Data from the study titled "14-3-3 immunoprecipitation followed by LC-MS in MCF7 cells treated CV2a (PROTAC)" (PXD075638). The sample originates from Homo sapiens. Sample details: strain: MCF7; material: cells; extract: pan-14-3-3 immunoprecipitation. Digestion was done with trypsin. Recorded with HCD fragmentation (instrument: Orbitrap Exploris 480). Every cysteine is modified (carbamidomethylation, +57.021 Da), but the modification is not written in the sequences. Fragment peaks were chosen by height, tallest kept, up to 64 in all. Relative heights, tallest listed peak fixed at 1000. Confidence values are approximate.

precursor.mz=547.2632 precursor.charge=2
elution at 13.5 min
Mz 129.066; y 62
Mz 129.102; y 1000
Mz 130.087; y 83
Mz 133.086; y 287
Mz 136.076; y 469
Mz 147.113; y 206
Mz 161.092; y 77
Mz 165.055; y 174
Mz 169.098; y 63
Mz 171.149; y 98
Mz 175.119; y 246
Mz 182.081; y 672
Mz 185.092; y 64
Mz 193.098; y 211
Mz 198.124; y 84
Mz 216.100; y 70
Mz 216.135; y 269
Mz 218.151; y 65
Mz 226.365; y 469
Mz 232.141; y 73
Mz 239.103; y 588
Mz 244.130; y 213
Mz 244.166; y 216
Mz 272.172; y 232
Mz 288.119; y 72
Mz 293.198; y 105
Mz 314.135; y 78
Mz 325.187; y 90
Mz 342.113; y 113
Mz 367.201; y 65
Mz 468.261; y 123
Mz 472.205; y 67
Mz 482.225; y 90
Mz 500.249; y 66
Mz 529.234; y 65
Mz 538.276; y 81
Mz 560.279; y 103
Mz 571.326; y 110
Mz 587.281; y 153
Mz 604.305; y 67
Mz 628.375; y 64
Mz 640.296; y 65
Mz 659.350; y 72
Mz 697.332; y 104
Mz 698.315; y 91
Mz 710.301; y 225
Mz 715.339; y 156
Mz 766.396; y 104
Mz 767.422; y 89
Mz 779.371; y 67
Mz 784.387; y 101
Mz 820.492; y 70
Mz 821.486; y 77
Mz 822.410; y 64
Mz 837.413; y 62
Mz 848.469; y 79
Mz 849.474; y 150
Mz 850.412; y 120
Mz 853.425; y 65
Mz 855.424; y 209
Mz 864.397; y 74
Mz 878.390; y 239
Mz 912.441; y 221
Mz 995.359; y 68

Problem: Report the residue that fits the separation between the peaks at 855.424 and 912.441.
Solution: The gap comes to 57.017. The residue that fits is glycine (G), residue mass 57.021.

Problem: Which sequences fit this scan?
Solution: SKPAPSESAGY
ID confidence: 98%

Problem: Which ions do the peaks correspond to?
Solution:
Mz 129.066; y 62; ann ?
Mz 129.102; y 1000; ann ?
Mz 130.087; y 83; ann ?
Mz 133.086; y 287; ann ?
Mz 136.076; y 469; ann immonium Y
Mz 147.113; y 206; ann ?
Mz 161.092; y 77; ann ?
Mz 165.055; y 174; ann ?
Mz 169.098; y 63; ann ?
Mz 171.149; y 98; ann ?
Mz 175.119; y 246; ann ?
Mz 182.081; y 672; ann y1
Mz 185.092; y 64; ann ?
Mz 193.098; y 211; ann ?
Mz 198.124; y 84; ann b2-H2O
Mz 216.100; y 70; ann int SAG
Mz 216.135; y 269; ann b2
Mz 218.151; y 65; ann ?
Mz 226.365; y 469; ann ?
Mz 232.141; y 73; ann b5-H2O²⁺
Mz 239.103; y 588; ann y2
Mz 244.130; y 213; ann ?
Mz 244.166; y 216; ann ?
Mz 272.172; y 232; ann ?
Mz 288.119; y 72; ann int ESA
Mz 293.198; y 105; ann ?
Mz 314.135; y 78; ann int PSE
Mz 325.187; y 90; ann ?
Mz 342.113; y 113; ann ?
Mz 367.201; y 65; ann b4-NH3
Mz 468.261; y 123; ann ?
Mz 472.205; y 67; ann int PSESA
Mz 482.225; y 90; ann int PAPSE
Mz 500.249; y 66; ann ?
Mz 529.234; y 65; ann ?
Mz 538.276; y 81; ann ?
Mz 560.279; y 103; ann ?
Mz 571.326; y 110; ann ?
Mz 587.281; y 153; ann ?
Mz 604.305; y 67; ann ?
Mz 628.375; y 64; ann ?
Mz 640.296; y 65; ann ?
Mz 659.350; y 72; ann ?
Mz 697.332; y 104; ann ?
Mz 698.315; y 91; ann ?
Mz 710.301; y 225; ann y7
Mz 715.339; y 156; ann ?
Mz 766.396; y 104; ann ?
Mz 767.422; y 89; ann ?
Mz 779.371; y 67; ann ?
Mz 784.387; y 101; ann b8
Mz 820.492; y 70; ann ?
Mz 821.486; y 77; ann ?
Mz 822.410; y 64; ann ?
Mz 837.413; y 62; ann b9-H2O
Mz 848.469; y 79; ann ?
Mz 849.474; y 150; ann ?
Mz 850.412; y 120; ann ?
Mz 853.425; y 65; ann ?
Mz 855.424; y 209; ann b9
Mz 864.397; y 74; ann ?
Mz 878.390; y 239; ann y9
Mz 912.441; y 221; ann b10
Mz 995.359; y 68; ann ?

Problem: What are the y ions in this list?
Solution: y1, y2, y7 and y9.

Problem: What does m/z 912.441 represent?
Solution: The peak at m/z 912.441 is b10: the first 10 residues (SKPAPSESAG), charge 1+.

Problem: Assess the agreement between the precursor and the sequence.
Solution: The error is +2.8 ppm, given a calculated m/z of 547.2617.